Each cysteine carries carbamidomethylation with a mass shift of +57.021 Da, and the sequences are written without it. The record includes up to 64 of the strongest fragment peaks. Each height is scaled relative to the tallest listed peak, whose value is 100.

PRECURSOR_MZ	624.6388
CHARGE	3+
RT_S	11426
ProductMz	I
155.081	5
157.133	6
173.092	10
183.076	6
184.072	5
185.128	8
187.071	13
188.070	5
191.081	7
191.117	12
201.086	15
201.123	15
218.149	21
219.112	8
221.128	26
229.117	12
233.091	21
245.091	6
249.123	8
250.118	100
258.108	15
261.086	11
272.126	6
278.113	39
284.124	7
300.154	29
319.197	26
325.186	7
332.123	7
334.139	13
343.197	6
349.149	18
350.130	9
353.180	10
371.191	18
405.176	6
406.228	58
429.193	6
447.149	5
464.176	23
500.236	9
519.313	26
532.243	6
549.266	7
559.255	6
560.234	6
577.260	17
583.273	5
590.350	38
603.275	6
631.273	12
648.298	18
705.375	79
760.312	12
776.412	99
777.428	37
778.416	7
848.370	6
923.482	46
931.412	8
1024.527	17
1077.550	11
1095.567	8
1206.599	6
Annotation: 155.08 internal-AT-H2O, 157.13 internal-LA-CO, 173.09 internal-AT, 183.08 internal-AE-H2O, 185.13 internal-LA, 187.07 internal-AD, 191.12 internal-FA-CO, 201.09 internal-AE, 201.12 y2-NH3, 218.15 y2, 219.11 internal-FA, 221.13 internal-TF-CO, 229.12 internal-DL, 249.12 internal-TF, 250.12 a2, 258.11 internal-ADA, 261.09 b2-NH3, 272.13 internal-AEA, 278.11 b2, 300.15 internal-ADL, 319.20 y3, 332.12 b3-NH3, 334.14 internal-FAD, 349.15 b3, 371.19 internal-ADLA, 405.18 internal-FADA, 406.23 y4, 429.19 internal-DLAE, 447.15 b4-NH3, 464.18 b4, 519.31 y5, 549.27 a5, 559.26 b5-H2O, 560.23 b5-NH3, 577.26 b5, 590.35 y6, 631.27 b6-NH3, 648.30 b6, 705.38 y7, 760.31 b7-NH3, 776.41 y8, 848.37 b8, 923.48 y9, 931.41 b9-H2O, 1024.53 y10, 1077.55 y11-H2O, 1095.57 y11, 1206.60 y12-H2O
Candidates, best first:
- NYADLAEATFADALSTAK (confidence 99%)
Mods: none
Elemental formula: C82H126N20O30
Theoretical neutral mass: 1870.8949 Da
Protein match: Insulin-cleaving metalloproteinase outer membrane protein (icmP, Q9HW32)
Location: 61-78
Order taken from the database: N1-Y2, A17-K18

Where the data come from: Sample organism: Pseudomonas aeruginosa PAO1. Enzyme used for proteolysis: trypsin. Source instrument: Q Exactive.